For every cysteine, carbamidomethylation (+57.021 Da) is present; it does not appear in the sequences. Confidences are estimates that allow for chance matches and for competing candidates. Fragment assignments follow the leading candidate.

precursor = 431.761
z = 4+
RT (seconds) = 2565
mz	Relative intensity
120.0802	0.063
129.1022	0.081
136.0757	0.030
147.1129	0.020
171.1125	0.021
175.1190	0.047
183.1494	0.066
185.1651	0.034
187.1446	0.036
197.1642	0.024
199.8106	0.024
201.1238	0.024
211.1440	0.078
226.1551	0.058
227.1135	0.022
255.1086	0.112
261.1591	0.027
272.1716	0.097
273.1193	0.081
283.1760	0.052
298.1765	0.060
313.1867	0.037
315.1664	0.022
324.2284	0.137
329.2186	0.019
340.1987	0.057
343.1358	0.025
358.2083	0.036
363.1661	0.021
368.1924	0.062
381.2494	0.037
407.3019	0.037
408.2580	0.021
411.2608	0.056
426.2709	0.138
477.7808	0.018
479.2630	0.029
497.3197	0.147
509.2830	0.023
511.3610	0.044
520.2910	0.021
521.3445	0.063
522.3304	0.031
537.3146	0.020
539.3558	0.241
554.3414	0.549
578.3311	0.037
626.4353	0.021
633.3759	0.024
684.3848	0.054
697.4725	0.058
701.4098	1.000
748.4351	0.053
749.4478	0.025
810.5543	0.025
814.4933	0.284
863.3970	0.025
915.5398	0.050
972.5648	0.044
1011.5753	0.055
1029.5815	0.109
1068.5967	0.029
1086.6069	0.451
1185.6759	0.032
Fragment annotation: 175.12 = y1 +R; 272.17 = y2 +P; 497.32 = y4 +PK; 554.34 = y5 +G; 701.41 = y6 +F; 814.49 = y7 +I; 915.54 = y8 +T; 972.56 = y9 +G; 1029.58 = y10 +G; 1086.61 = y11 +G; 1185.68 = y12 +V; 313.19 = b3 +KSP; 426.27 = b4 +I; 539.36 = b5 +L; 537.31 = y5-NH3; 684.38 = y6-NH3; 477.78 = y9-H2O 2+; 1011.58 = y10-H2O; 1068.60 = y11-H2O; 408.26 = b4-H2O; 521.34 = b5-H2O; 522.33 = b5-NH3; 511.36 = a5; 183.15 = int PI-CO; 211.14 = int PI; 226.16 = int PK; 261.16 = int IF; 273.12 = int GGGT; 283.18 = int GPK; 298.18 = int SPI; 324.23 = int PIL; 411.26 = int SPIL; 120.08 = immonium F
Best match: KSPILVGGGTIFGPKPR
Posterior probability: 0.98
Other candidates: none in contention
Molecular formula: C80H134N22O20; Matched intensity: 80%; Bond coverage: 13 of 16; Neutral mass: 1723.015 Da; Stretches of unproven order: K1-P3, P14-K15

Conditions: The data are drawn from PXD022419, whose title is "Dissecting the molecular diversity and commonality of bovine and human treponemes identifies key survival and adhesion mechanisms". Protein digestion was performed with trypsin. Data acquired on Q Exactive.